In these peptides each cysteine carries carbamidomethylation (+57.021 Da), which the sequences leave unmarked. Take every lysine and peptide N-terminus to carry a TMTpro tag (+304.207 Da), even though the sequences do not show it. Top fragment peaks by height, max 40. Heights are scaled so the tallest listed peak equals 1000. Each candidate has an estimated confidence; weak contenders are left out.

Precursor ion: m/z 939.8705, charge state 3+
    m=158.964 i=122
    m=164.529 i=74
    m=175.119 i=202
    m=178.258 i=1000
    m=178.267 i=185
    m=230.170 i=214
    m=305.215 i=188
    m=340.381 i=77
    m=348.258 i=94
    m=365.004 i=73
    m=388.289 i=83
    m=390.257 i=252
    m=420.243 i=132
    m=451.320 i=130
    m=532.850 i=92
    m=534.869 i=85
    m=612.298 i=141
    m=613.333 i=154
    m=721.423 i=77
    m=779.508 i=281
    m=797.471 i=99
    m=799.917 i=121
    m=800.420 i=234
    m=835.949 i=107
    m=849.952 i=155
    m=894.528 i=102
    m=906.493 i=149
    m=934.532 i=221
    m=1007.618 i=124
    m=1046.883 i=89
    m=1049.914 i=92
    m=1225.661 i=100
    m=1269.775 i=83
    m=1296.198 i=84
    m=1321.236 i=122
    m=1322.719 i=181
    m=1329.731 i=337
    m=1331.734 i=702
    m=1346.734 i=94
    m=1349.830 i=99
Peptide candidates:
* DKEEDMLEVLLDATKR (90%)
PTMs: only the fixed ones; Theoretical neutral mass: 2816.5775 Da; Mass error: +4.3 ppm; Cleavages seen: 7 of 15; Protein: Tenascin-R (Tnr, Q8BYI9); Protein positions: 812-827; Species: Mus musculus
Annotated peaks:
    m=158.964 i=122 [n/a]
    m=164.529 i=74 [n/a]
    m=175.119 i=202 [y1]
    m=178.258 i=1000 [n/a]
    m=178.267 i=185 [n/a]
    m=230.170 i=214 [n/a]
    m=305.215 i=188 [intact tag]
    m=340.381 i=77 [n/a]
    m=348.258 i=94 [n/a]
    m=365.004 i=73 [n/a]
    m=388.289 i=83 [n/a]
    m=390.257 i=252 [y4++]
    m=420.243 i=132 [b1]
    m=451.320 i=130 [n/a]
    m=532.850 i=92 [n/a]
    m=534.869 i=85 [n/a]
    m=612.298 i=141 [n/a]
    m=613.333 i=154 [b5++]
    m=721.423 i=77 [n/a]
    m=779.508 i=281 [y4]
    m=797.471 i=99 [n/a]
    m=799.917 i=121 [b8++]
    m=800.420 i=234 [n/a]
    m=835.949 i=107 [n/a]
    m=849.952 i=155 [n/a]
    m=894.528 i=102 [y5]
    m=906.493 i=149 [n/a]
    m=934.532 i=221 [n/a]
    m=1007.618 i=124 [y6]
    m=1046.883 i=89 [n/a]
    m=1049.914 i=92 [n/a]
    m=1225.661 i=100 [b5]
    m=1269.775 i=83 [n/a]
    m=1296.198 i=84 [n/a]
    m=1321.236 i=122 [n/a]
    m=1322.719 i=181 [n/a]
    m=1329.731 i=337 [n/a]
    m=1331.734 i=702 [n/a]
    m=1346.734 i=94 [n/a]
    m=1349.830 i=99 [n/a]

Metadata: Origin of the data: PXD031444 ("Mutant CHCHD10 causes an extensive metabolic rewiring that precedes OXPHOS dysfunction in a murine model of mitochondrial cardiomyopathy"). Sample organism: Mus musculus. Recorded for this sample: material: heart. enzyme=trypsin. Mass spectrometer: Orbitrap Fusion Lumos. Fragmentation method: HCD.